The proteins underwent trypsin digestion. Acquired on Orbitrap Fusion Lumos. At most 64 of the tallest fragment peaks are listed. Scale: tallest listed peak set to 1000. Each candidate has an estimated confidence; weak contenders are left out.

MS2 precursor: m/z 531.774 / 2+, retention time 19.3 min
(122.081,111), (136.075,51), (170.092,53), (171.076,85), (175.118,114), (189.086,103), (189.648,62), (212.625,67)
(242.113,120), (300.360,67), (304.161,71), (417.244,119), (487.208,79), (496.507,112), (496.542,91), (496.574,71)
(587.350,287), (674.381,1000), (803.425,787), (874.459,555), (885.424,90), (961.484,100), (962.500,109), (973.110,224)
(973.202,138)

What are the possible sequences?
{"TSAESGILER": "very high, 99%"}

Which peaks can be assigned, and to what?
175.12 -> y1 | 304.16 -> y2 | 417.24 -> y3 | 587.35 -> y5 | 674.38 -> y6 | 803.43 -> y7 | 874.46 -> y8 | 961.48 -> y9 | 189.09 -> b2 | 171.08 -> b2-H2O | 242.11 -> b3-H2O

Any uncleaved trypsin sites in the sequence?
Zero.